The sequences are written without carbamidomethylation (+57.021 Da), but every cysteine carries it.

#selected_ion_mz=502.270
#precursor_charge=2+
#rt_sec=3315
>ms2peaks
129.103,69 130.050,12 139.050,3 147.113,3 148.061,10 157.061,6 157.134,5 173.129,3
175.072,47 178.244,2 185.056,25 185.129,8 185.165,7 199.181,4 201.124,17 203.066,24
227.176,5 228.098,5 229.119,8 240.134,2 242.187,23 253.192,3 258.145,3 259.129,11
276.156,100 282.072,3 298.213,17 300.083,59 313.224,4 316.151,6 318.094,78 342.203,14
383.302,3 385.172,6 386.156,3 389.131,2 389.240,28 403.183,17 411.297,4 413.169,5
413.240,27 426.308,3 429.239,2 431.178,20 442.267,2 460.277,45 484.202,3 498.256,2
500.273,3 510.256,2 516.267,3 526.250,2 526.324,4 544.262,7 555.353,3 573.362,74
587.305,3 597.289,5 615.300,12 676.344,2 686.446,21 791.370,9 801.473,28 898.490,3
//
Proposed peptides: {"DSDILAIKE": "99%"}
Calculated mass: 1002.5233 Da; Backbone bonds with an ion: 7 of 8; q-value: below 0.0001; Source protein: Co-chaperonin GroES (groES, Q2RL14); Residues: 86-94; Protein's organism: Moorella thermoacetica; Order taken from the database: D1-S2
Fragment annotation: y2 = 276.16, b3 = 318.09, y5 = 573.36, b3-H2O = 300.08, a2 = 175.07, y4 = 460.28, y7 = 801.47, y3 = 389.24, internal-DILA = 413.24, b2-H2O = 185.06, b2 = 203.07, internal-IK = 242.19, y6 = 686.45, b4 = 431.18, internal-ILA = 298.21, internal-DI-CO = 201.12, a4 = 403.18, internal-DIL = 342.20, y1-H2O = 130.05, b6 = 615.30, y2-NH3 = 259.13, y1 = 148.06, internal-LA = 185.13, internal-DI = 229.12, b5 = 544.26, internal-SDI = 316.15, b4-H2O = 413.17, internal-LA-CO = 157.13, b6-H2O = 597.29, internal-IL = 227.18, internal-ILAI = 411.30, internal-AIK = 313.22, internal-IL-CO = 199.18, y5-H2O = 555.35, internal-LAIK = 426.31, a6 = 587.31, y2-H2O = 258.15, a5 = 516.27, b5-H2O = 526.25, y4-H2O = 442.27

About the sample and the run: The specimen is from Moorella thermoacetica ATCC 39073. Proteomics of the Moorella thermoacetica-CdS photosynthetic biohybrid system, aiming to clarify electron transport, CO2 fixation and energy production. Conditions of this sample: strain: ATCC 39073. The proteins had been digested by trypsin. Which instrument and fragmentation? Orbitrap Fusion Lumos and HCD.